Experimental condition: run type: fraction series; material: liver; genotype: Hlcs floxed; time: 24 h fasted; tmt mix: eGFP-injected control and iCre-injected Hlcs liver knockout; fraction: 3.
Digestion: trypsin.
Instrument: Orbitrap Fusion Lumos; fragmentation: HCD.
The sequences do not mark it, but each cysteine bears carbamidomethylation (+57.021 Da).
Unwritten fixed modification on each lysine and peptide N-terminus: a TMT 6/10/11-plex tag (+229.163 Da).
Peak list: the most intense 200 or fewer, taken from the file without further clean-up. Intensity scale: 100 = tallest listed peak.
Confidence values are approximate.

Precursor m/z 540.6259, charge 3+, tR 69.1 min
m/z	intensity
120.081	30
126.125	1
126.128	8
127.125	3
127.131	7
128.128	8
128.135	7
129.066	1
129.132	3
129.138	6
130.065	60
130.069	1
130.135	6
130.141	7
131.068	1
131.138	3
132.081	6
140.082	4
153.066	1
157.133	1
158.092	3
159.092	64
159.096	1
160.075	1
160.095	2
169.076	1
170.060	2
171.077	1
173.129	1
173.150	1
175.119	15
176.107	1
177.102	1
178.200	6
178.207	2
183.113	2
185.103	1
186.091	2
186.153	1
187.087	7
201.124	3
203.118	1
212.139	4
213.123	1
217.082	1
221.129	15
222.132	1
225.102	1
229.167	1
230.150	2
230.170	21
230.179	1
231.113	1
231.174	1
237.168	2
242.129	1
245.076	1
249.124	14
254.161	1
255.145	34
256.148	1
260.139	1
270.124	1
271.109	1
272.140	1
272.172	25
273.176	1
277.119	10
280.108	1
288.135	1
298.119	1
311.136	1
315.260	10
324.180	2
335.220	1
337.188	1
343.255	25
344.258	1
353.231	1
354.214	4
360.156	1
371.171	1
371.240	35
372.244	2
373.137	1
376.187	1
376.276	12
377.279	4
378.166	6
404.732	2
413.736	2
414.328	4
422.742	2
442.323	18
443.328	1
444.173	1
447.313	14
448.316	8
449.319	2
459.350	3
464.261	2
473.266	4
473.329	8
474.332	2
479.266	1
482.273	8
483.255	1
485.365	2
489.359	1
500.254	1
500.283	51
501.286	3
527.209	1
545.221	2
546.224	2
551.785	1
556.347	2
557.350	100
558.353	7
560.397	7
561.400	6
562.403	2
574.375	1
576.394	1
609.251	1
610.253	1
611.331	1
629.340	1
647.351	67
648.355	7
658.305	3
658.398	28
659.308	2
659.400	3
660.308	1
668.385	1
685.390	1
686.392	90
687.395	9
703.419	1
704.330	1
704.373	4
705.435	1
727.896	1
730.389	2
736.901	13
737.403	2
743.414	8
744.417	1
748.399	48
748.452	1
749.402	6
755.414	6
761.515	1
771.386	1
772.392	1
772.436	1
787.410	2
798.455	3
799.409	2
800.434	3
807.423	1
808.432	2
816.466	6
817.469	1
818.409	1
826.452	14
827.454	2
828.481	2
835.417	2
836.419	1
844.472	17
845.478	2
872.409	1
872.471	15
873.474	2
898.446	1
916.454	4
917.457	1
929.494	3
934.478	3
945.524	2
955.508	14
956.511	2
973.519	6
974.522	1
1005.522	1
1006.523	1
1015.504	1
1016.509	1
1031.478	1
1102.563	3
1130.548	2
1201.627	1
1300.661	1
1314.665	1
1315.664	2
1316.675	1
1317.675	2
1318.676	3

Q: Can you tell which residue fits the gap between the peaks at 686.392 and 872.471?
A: The two peaks differ by 186.079; this matches tryptophan (W), residue mass 186.079.

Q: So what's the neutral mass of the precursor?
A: 1618.856 Da, which is the difference m/z − 1.00728 multiplied by 3.

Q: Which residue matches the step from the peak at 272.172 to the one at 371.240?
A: Delta = 99.068; match: valine (V) (residue mass 99.068).

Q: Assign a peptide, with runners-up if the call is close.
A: LVDEWTFEVPR, almost certain, 99%

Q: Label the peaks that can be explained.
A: 557.350 (b3), 686.392 (b4), 647.351 (y5), 159.092 (imm(W)), 500.283 (y4), 748.399 (y6), 371.240 (y3), 255.145 (y2-NH3), 120.081 (imm(F)), 658.398 (a4), 343.255 (b1), 272.172 (y2), 230.170 (whole tag), 442.323 (b2), 844.472 (a5), 175.119 (y1), 221.129 (internal TF-CO), 872.471 (b5), 955.508 (b6-H2O), 249.124 (internal TF), 277.119 (internal FE), 315.260 (a1), 687.395 (b4 isotope), 126.128 (reporter), 482.273 (y4-H2O), 128.128 (reporter), 558.353 (b3 isotope), 648.355 (y5 isotope), 130.141 (reporter), 128.135 (reporter), 127.131 (reporter), 130.135 (reporter), 378.166 (internal TFE), 973.519 (b6), 749.402 (y6 isotope), 129.138 (reporter), 354.214 (y3-NH3), 414.328 (a2), 501.286 (y4 isotope), 934.478 (y7), 131.138 (reporter), 129.132 (reporter), 127.125 (reporter), 659.400 (a4 isotope), 158.092 (y1-NH3), 945.524 (a6), 730.389 (y6-H2O), 160.095 (imm(W) isotope), 956.511 (b6-H2O isotope), 845.478 (a5 isotope), 873.474 (b5 isotope), 372.244 (y3 isotope), 324.180 (y5²⁺), 217.082 (internal DE-CO), 443.328 (b2 isotope), 273.176 (y2 isotope), 254.161 (y2-H2O), 344.258 (b1 isotope), 256.148 (y2-NH3 isotope), 288.135 (internal WT), 353.231 (y3-H2O), 376.187 (internal FEV), 360.156 (internal TFE-H2O), 231.113 (internal TF-H2O), 231.174 (whole tag isotope), 270.124 (internal WT-H2O), 668.385 (b4-H2O), 245.076 (internal DE), 260.139 (internal WT-CO), 974.522 (b6 isotope), 242.129 (y4-NH3²⁺), 629.340 (y5-H2O), 126.125 (reporter), 483.255 (y4-NH3), 222.132 (internal TF-CO isotope)

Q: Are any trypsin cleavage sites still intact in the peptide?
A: Zero.

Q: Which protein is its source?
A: UDP-glucuronosyltransferase (Ugt2b35, Q8BJL9), residues 93 to 103.

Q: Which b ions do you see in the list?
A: b1, b2, b3, b4, b5 and b6.